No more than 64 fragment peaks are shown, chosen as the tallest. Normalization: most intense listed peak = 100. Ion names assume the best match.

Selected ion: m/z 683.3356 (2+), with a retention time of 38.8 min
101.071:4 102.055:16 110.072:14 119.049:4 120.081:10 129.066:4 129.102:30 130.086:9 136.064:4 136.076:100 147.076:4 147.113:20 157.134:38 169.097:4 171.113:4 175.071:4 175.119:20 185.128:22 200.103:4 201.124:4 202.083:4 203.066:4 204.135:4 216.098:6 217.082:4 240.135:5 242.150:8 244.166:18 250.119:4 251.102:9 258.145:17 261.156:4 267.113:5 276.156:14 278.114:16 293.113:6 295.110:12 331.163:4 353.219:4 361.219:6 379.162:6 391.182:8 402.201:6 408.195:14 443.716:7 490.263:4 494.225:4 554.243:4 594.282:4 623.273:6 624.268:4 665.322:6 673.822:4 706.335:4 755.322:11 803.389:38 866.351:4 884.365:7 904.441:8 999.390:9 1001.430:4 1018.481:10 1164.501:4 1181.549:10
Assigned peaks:
- 175.119: y1 +R
- 361.219: y2 +K(cm)
- 490.263: y3 +E
- 706.335: y5 +SE
- 803.389: y6 +P
- 402.201: y6^2+
- 904.441: y7 +T
- 1018.481: y8 +N
- 1181.549: y9 +Y
- 185.128: b2 +AI
- 443.716: y7-18^2+
- 1164.501: y9-17
- 157.134: a2
- 216.098: int NT
- 217.082: int SE
- 250.119: int YN-28
- 278.114: int YN
- 379.162: int YNT
- 102.055: Imm-E
- 136.076: Imm-Y
Best hit: AIYNTPSEEK(cm)R, probability 0.75
Precursor neutral mass: 1364.657 Da

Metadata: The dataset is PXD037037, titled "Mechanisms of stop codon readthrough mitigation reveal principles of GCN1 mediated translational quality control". The study covers Caenorhabditis elegans and Homo sapiens. Cleaved with trypsin. Note that the data were acquired on Q Exactive HF with HCD fragmentation.